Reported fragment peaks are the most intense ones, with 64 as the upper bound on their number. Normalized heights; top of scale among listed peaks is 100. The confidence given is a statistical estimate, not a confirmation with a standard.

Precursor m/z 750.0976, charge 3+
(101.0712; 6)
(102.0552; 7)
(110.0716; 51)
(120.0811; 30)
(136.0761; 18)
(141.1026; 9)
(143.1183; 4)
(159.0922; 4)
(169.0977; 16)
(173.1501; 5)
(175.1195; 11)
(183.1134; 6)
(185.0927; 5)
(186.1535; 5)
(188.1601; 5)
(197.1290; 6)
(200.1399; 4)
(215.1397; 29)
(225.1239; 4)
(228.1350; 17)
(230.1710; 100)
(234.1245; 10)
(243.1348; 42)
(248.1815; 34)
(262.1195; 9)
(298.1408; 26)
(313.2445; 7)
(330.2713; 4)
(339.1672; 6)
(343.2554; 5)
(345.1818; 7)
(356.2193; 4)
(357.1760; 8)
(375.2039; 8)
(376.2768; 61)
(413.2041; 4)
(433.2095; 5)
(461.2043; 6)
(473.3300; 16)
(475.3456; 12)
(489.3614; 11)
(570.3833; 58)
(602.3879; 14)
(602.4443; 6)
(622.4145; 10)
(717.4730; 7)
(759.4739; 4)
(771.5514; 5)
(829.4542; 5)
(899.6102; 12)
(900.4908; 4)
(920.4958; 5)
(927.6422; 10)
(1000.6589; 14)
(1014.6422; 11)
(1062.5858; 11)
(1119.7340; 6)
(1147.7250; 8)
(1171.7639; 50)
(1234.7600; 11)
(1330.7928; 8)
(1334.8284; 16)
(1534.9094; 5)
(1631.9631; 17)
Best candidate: IEINFPAEYPFK[TMT6plex]PPK[TMT6plex] (firm, 99%)
Chemical formula: C104[13C]8H168N20[15N]2O26; Monoisotopic mass: 2247.2709 Da; Precursor mass error: +0.0 ppm; Bonds covered: 10 of 14; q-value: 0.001; Species: Homo sapiens; Neutral mass: 2247.271 Da
Identified fragments:
ion	m/z
imm(E)	102.0552
imm(F)	120.0811
imm(Y)	136.0761
a2	215.1397
b2-H2O	225.1239
tag ion	230.1710
b2	243.1348
internal-PAE	298.1408
internal-EIN-H2O	339.1672
b3	356.2193
internal-EIN	357.1760
internal-INF	375.2039
y1	376.2768
internal-PAEY	461.2043
y2	473.3300
y3	570.3833
internal-PFK[TMT6plex]	602.3879
y4	927.6422
y6	1171.7639
y7	1334.8284
y9	1534.9094
y10	1631.9631

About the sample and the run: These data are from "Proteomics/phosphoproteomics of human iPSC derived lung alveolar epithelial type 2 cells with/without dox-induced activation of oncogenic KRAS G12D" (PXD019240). The sample material stems from Homo sapiens. Sample conditions: strain: iPSC line with NKX2-1 GFP and SFTPC tdTomato reporters; material: iPSC-derived alveolar epithelial type 2 cells; genotype: doxycycline-inducible KRAS G12D in AAVS1; extract: whole proteome; tmt mix: doxycycline vs vehicle. Enzyme used for proteolysis: trypsin. The mass spectrometer used for acquisition was Q Exactive HF-X. Fragments with a clear isotope pattern were recalculated as singly charged ions.